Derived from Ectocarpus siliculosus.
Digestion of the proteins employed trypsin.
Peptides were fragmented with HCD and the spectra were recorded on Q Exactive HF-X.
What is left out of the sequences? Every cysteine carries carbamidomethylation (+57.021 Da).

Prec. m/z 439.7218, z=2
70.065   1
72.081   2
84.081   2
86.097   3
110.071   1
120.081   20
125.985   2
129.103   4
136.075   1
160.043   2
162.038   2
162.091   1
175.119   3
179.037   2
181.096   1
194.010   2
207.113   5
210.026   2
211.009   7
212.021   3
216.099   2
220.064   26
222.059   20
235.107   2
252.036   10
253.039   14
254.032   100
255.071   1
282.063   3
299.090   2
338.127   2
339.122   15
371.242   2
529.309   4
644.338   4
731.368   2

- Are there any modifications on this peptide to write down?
  No, there is none to report.

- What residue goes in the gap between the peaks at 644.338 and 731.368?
  That is a gap of 87.030, so it matches serine (S) (residue mass 87.032).

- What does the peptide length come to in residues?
  It has 8 residues.

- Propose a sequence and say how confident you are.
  {"FSDGTPVR": "99%"}

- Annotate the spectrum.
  {"175.119": "y(1)", "371.242": "y(3)", "529.309": "y(5)", "644.338": "y(6)", "731.368": "y(7)", "235.107": "b(2)", "207.113": "a(2)", "70.065": "immonium P", "72.081": "immonium V", "120.081": "immonium F"}

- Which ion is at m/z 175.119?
  m/z 175.119 is identified as y(1), representing the last residue (R), charge 1+.

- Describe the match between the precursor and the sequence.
  Error -0.4 ppm vs. calculated m/z 439.7220.

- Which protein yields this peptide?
  LL-diaminopimelate aminotransferase diaminopimelate aminotransferase (DAPAT, D7FJC6), residues 332 to 339.

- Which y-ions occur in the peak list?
  y1, y3, y5, y6 and y7.